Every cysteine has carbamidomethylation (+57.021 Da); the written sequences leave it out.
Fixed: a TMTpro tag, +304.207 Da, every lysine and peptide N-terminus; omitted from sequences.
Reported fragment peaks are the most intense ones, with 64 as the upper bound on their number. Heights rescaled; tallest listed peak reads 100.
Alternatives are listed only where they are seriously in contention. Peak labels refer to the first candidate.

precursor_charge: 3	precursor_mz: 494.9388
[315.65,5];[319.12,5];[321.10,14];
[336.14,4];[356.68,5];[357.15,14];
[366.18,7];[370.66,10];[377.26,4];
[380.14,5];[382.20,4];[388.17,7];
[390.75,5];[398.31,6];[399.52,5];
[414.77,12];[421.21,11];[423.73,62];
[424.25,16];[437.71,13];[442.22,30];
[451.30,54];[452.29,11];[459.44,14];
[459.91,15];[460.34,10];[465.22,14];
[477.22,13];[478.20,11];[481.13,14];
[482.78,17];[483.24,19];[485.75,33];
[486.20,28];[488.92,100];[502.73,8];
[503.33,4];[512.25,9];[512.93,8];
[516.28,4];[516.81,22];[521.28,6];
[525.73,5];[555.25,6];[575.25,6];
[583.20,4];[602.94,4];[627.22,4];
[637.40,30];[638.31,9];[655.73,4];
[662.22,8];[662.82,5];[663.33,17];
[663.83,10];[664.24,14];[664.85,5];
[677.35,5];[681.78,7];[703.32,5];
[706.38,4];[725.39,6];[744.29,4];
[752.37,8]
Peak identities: b(5)++ (423.73), b(1) (442.22), y(1) (451.30), y(1) iso1 (452.29), prec-H2O+++ (488.92), b(6)++ (516.81), y(6)++ (521.28), y(2) (637.40), y(2) iso1 (638.31), y(3) (752.37)
Interpretation: HMGTDWK (confidence 99%)
Elemental formula: C54[13C]14H105N13[15N]4O17S
Monoisotopic mass: 1481.7946 Da
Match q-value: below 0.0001
Species: Streptomyces formicae
Measured neutral mass: 1481.795 Da
Order not shown by the fragments: M2-T4

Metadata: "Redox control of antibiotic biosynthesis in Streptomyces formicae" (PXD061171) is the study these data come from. The sample material stems from Streptomyces formicae. Sample conditions: material: whole-cell biomass; medium: SFM agar; time: 5 days growth. Protease: trypsin. Instrument and fragmentation method: Orbitrap Eclipse, CID. Expect fragment mass errors of up to 0.5 m/z.